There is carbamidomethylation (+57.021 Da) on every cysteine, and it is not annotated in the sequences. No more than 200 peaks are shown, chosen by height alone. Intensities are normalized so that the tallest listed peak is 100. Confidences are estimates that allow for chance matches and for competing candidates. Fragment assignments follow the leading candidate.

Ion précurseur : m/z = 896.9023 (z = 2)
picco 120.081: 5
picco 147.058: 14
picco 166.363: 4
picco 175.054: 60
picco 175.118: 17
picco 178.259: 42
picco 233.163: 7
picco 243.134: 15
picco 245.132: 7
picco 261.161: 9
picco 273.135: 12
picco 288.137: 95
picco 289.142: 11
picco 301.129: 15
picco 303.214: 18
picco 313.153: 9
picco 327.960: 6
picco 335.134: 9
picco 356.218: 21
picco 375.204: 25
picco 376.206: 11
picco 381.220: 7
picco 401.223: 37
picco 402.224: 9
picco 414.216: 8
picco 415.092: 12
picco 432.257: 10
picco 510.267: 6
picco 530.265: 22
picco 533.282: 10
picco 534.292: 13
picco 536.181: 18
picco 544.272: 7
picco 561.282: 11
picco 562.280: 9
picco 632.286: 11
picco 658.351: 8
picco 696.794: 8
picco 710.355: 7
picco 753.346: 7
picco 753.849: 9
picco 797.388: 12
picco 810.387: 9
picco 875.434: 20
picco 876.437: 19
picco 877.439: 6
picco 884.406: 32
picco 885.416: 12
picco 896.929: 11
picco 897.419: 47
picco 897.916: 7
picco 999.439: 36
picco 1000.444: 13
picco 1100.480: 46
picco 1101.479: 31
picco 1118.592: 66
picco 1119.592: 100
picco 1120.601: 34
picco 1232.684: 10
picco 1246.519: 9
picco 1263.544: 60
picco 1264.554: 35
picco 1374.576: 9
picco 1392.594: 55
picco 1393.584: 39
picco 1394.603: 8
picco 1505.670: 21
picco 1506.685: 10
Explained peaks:
288.137	b2
1263.544	y10
175.054	b1
1392.594	y11
1100.480	y9
401.223	b3
999.439	y8
1264.554	y10 isotope
884.406	y7
1101.479	y9 isotope
530.265	b4
1505.670	y12
356.218	internal LLE
303.214	y2
175.118	y1
243.134	internal LE
147.058	a1
1000.444	y8 isotope
885.416	y7 isotope
797.388	y6
289.142	b2 isotope
632.286	y10++
1506.685	y12 isotope
432.257	y3
402.224	b3 isotope
753.849	y12++ isotope
1374.576	y11-H2O
1246.519	b10
696.794	y11++
753.346	y12++
710.355	y5
Proposed peptide: [+43.0058]-MLLEYTDSSYDEKR (0.90)
PTMs: carbamylation on the N-terminus
Molecular formula: C76H117N19O29S
Calculated mass: 1791.7985 Da
Precursor error: -4.7 ppm
Share of listed intensity explained: 54%
Species: Mus musculus
Measured neutral mass: 1791.790 Da
Order not shown by the fragments: none

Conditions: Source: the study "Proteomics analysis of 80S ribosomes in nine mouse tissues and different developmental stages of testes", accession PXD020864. Sampled organism(s): Mus musculus. The sample: material: liver; time: adult; extract: 80S ribosome (monosome) proteins. Digestion: trypsin. Spectra were acquired by HCD fragmentation; the instrument was Orbitrap Fusion Lumos.